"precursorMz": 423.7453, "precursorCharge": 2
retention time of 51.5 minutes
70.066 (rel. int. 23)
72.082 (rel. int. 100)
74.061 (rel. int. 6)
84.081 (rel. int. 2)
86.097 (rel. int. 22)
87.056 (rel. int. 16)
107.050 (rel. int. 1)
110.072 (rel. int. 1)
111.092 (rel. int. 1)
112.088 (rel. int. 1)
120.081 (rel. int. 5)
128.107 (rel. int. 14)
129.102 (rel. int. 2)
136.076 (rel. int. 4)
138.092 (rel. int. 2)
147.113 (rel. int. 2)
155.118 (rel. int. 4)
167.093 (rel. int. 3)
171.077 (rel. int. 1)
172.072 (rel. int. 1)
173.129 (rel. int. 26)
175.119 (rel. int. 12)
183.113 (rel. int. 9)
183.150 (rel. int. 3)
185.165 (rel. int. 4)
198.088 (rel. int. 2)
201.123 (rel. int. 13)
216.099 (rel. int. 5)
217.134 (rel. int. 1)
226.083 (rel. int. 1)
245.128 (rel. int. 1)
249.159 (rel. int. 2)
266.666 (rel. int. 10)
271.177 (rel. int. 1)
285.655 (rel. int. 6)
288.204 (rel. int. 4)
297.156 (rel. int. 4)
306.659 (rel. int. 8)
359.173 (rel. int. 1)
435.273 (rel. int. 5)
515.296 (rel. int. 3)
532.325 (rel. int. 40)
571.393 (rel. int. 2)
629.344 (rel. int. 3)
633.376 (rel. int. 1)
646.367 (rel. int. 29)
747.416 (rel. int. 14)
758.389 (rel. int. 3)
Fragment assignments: {"175.119": "y1", "288.204": "y2", "435.273": "y3", "532.325": "y4", "266.666": "y4++", "646.367": "y5", "747.416": "y6", "201.123": "b2", "271.177": "y2-NH3", "515.296": "y4-NH3", "629.344": "y5-NH3", "183.113": "b2-H2O", "297.156": "b3-H2O", "173.129": "a2", "198.088": "internal TN-H2O", "216.099": "internal TN", "217.134": "internal PF-CO", "245.128": "internal PF", "359.173": "internal NPF", "70.066": "immonium P", "72.082": "immonium V", "74.061": "immonium T", "86.097": "immonium L/I", "87.056": "immonium N", "112.088": "immonium R-NH3", "120.081": "immonium F"}
Suggested sequence: VTNPFLR
Confidence: high, 99%
Lower-ranked matches: none in contention
Modifications: none
Explained intensity: 84%
Backbone bonds with an ion: 6 of 6
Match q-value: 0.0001
Observed mass: 845.476 Da
Stretches of unproven order: none

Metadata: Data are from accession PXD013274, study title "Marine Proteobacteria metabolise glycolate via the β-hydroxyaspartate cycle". Taxon: Paracoccus denitrificans PD1222. The sample: strain: PD1222; material: cells; time: mid-exponential phase; extract: SDS lysate, tryptic peptides (SP3). For digestion, trypsin was used. For these measurements the instrument was Q Exactive.